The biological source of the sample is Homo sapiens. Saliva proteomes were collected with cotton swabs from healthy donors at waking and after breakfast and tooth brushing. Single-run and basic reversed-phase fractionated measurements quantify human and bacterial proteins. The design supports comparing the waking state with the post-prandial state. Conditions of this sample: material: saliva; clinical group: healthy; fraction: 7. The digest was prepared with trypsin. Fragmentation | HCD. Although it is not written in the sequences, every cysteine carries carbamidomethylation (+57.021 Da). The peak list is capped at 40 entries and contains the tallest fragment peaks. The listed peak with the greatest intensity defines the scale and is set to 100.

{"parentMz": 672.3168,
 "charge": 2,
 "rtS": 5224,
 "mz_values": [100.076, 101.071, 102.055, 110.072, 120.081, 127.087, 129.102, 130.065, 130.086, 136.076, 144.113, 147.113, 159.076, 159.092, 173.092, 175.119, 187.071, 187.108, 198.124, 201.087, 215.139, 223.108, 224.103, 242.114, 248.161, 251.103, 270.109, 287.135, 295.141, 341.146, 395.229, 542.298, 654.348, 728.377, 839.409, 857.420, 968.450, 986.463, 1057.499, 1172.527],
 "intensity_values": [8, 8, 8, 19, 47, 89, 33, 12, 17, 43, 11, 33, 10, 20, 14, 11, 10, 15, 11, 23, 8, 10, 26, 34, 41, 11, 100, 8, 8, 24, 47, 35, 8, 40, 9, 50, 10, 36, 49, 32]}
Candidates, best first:
#1 (carb)-KDAEEWFFTK, 99%
Calculated monoisotopic mass: 1342.6194 Da | Explained intensity: 69% | Bonds covered: 9 of 9 | Source protein: Keratin, type I cytoskeletal 14 (KRT14, P02533) | Species: Homo sapiens | Measured neutral mass: 1342.619 Da
Fragment annotation: 102.055 [E immonium], 120.081 [F immonium], 129.102 [y1-H2O+], 130.086 [y1-NH3+], 144.113 [a1+], 147.113 [y1+], 159.076 [int DA-CO], 159.092 [W immonium], 173.092 [int AE-CO], 187.071 [int DA], 201.087 [int AE], 248.161 [y2+], 270.109 [b2-NH3+], 287.135 [b2+], 341.146 [b3-NH3+], 395.229 [y3+], 542.298 [y4+], 728.377 [y5+], 839.409 [y6-H2O+], 857.420 [y6+], 968.450 [y7-H2O+], 986.463 [y7+], 1057.499 [y8+], 1172.527 [y9+]